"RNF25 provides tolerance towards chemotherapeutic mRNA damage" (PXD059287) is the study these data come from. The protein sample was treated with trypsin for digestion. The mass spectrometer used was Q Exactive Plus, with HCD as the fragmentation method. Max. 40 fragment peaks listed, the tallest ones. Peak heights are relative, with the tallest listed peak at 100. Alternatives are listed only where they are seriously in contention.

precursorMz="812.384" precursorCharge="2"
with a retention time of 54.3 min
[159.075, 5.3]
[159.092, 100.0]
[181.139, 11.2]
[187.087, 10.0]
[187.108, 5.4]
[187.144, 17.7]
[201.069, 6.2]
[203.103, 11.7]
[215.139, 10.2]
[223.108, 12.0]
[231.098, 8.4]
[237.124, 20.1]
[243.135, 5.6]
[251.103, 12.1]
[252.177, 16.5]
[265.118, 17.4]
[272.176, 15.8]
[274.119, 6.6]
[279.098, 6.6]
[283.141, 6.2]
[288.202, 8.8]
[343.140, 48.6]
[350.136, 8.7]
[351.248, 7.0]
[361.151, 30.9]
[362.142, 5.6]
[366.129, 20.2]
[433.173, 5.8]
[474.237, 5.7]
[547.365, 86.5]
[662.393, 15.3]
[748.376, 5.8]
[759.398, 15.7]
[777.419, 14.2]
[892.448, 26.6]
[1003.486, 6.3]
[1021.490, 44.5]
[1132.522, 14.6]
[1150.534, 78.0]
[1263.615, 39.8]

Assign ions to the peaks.
181.14 = y1 +R[Label:13C(6)] | 252.18 = y2 +A | 351.25 = y3 +V | 547.37 = y5 +PV | 662.39 = y6 +D | 777.42 = y7 +D | 892.45 = y8 +D | 1021.49 = y9 +E | 1150.53 = y10 +E | 1263.62 = y11 +L | 361.15 = b3 +SSW | 474.24 = b4 +L | 1003.49 = y9-H2O | 1132.52 = y10-H2O | 343.14 = b3-H2O | 215.14 = internal LE-CO | 243.14 = internal LE | 274.12 = internal SW | 159.09 = Imm-W

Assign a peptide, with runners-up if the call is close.
1) SSWLEEDDDPVVAR[Label:13C(6)] [99%]